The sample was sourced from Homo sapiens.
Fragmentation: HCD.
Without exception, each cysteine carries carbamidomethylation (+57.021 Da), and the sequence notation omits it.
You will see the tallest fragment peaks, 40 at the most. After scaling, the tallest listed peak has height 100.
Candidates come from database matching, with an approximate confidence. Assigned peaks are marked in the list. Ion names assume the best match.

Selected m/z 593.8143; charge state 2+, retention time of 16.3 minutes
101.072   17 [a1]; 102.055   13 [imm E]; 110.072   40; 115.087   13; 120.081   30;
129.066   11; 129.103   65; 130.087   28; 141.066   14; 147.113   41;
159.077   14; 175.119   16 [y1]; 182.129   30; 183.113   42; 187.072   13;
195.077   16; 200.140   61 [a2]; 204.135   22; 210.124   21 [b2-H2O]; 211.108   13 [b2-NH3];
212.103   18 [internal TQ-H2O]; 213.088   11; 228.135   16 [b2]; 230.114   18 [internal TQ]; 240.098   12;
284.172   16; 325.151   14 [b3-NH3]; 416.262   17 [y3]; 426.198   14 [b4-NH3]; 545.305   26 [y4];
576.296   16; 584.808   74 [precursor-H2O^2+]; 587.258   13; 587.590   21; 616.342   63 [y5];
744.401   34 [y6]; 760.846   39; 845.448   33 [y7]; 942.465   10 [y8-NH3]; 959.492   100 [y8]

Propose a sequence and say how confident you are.
QVNTQAEQLR
Confidence: 0.99

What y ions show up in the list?
y1, y3, y4, y5, y6, y7 and y8.